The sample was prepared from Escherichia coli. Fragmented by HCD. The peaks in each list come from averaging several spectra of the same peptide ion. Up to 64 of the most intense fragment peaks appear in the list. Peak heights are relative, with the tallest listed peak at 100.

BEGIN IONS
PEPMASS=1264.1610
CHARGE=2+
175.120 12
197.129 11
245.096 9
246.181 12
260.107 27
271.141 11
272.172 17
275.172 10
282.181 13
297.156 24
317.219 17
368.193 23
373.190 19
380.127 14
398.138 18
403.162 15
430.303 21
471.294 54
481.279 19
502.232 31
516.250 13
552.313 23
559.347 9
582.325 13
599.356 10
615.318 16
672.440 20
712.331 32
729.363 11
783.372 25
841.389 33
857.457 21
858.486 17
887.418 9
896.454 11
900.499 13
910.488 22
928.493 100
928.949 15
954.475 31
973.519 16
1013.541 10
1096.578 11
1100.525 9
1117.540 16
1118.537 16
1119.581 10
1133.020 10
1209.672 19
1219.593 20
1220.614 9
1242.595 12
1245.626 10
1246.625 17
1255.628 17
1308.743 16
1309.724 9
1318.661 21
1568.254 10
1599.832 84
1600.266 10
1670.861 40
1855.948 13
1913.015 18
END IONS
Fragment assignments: {"246.181": "y2+ +VK", "317.219": "y3+ +A", "430.303": "y4+ +L", "559.347": "y5+ +E", "672.440": "y6+ +L", "858.486": "y8+ +AD", "973.519": "y9+ +D", "1219.593": "y11+ +MD", "1318.661": "y12+ +V", "1599.832": "y15+ +PAI", "1670.861": "y16+ +A", "1913.015": "y19+ +GGK", "1013.541": "y20++ +L", "260.107": "b2+ +VC[Carbamidomethyl]", "373.190": "b3+ +L", "502.232": "b4+ +E", "615.318": "b5+ +L", "729.363": "b7+ +GG", "857.457": "b8+ +K", "928.493": "b9+ +A", "1096.578": "b11+ +PA", "1209.672": "b12+ +I", "1308.743": "b13+ +V", "910.488": "b9-H2O+", "900.499": "a9+", "282.181": "int PAI", "403.162": "int C[Carbamidomethyl]LE", "516.250": "int C[Carbamidomethyl]LEL", "1220.614": "y11+ isotope"}
Possible identities:
1. VC[Carbamidomethyl]LELGGKAPAIVMDDADLELAVK - confident, 99%
Formula: C110H187N27O36S2 | Theoretical neutral mass: 2526.3073 Da | Share of listed intensity explained: 53% | Protein: Lactaldehyde dehydrogenase (aldA, P25553) | Order not fixed by the main ion series: V1-C2, P10-A11, M14-D15, A17-D18, V23-K24